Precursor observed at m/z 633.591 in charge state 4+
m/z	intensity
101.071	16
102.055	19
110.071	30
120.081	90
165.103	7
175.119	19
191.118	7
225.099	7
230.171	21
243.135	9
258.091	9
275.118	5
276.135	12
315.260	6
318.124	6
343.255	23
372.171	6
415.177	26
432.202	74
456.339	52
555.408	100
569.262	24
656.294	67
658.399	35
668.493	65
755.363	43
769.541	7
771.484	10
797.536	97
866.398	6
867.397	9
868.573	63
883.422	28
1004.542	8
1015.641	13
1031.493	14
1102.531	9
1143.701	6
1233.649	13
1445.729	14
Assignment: [+229.1629]-SLLDIISDPDAGTPEDK[+229.1629]MR, probable, 85%
Modified residues: a TMT 6/10/11-plex tag on the N-terminus and a TMT 6/10/11-plex tag on K17 | Formula: C103[13C]8H185N25[15N]2O37S | Calculated monoisotopic mass: 2530.3354 Da | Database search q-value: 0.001 | From protein: Sec1 family domain-containing protein 1 (SCFD1, Q8WVM8) | Position in protein: 437-455 | Protein's organism: Homo sapiens | Measured neutral mass: 2530.335 Da
Peak labels:
101.071	16	unknown
102.055	19	immonium E
110.071	30	unknown
120.081	90	unknown
165.103	7	unknown
175.119	19	y1
191.118	7	unknown
225.099	7	unknown
230.171	21	tag ion
243.135	9	unknown
258.091	9	unknown
275.118	5	unknown
276.135	12	unknown
315.260	6	unknown
318.124	6	unknown
343.255	23	unknown
372.171	6	unknown
415.177	26	unknown
432.202	74	unknown
456.339	52	unknown
555.408	100	unknown
569.262	24	unknown
656.294	67	unknown
658.399	35	b4
668.493	65	unknown
755.363	43	unknown
769.541	7	unknown
771.484	10	b5
797.536	97	unknown
866.398	6	unknown
867.397	9	unknown
868.573	63	unknown
883.422	28	unknown
1004.542	8	y6
1015.641	13	unknown
1031.493	14	unknown
1102.531	9	unknown
1143.701	6	unknown
1233.649	13	y9
1445.729	14	y11

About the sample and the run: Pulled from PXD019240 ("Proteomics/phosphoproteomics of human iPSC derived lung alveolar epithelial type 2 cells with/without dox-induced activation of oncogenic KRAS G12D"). Sample from Homo sapiens. Enzyme: trypsin. Data were collected on Q Exactive HF-X. Charge deconvolution was applied to those fragments whose charge was readable.